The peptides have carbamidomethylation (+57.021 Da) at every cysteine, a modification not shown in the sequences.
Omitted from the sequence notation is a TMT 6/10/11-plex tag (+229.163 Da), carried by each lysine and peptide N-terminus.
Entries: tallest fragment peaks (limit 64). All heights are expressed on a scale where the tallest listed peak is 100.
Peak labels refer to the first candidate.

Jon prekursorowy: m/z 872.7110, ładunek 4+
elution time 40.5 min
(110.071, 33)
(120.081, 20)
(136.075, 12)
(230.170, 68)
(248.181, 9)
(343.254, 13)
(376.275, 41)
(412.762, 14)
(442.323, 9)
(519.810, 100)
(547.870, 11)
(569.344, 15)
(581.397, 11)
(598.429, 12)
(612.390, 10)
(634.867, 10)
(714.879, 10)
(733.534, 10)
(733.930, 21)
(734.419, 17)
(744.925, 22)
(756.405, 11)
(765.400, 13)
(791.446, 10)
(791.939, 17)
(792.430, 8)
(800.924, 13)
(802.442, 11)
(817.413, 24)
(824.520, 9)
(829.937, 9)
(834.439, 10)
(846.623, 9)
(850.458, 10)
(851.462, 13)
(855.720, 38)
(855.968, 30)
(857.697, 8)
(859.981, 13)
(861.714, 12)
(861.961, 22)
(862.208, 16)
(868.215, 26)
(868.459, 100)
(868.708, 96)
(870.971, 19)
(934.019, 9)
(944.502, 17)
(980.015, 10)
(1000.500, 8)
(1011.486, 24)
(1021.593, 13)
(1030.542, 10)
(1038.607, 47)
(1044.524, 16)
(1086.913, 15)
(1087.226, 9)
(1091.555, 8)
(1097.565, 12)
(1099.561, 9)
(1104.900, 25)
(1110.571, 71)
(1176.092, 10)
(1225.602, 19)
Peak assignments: 376.275 y1, 733.534 y2, 846.623 y3, 547.870 y5²⁺, 612.390 y6²⁺, 733.930 y8²⁺, 802.442 y9²⁺, 870.971 y10²⁺, 944.502 y11²⁺, 980.015 y12²⁺, 1030.542 y13²⁺, 1110.571 y14²⁺, 1176.092 y15²⁺, 1225.602 y16²⁺, 817.413 y16³⁺, 343.254 b1, 442.323 b2, 598.429 b3, 824.520 b5, 412.762 b5²⁺, 1038.607 b7, 519.810 b7²⁺, 569.344 b8²⁺, 634.867 b9²⁺, 714.879 b10²⁺, 765.400 b11²⁺, 800.924 b12²⁺, 1011.486 b15²⁺, 861.961 y10-H2O²⁺, 581.397 b3-NH3, 1021.593 b7-NH3, 756.405 b11-H2O²⁺, 868.215 parent-H2O⁴⁺, 868.459 parent-NH3⁴⁺, 110.071 immonium H, 120.081 immonium F, 230.170 cleaved tag, 868.708 parent-NH3⁴⁺+i
First choice: LVRPEVDVMCTAFHDNEETFLKK with a sodium ion in place of a proton (+21.982 Da) (unlocalised) (prob. 0.90)
Species: Homo sapiens; Precursor neutral mass: 3486.815 Da

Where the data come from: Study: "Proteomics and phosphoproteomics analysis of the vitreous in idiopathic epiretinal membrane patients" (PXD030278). The sample comes from Homo sapiens. Recorded for this sample: material: vitreous humor. Digestion of the proteins employed trypsin. Instrument: Orbitrap Exploris 480, HCD.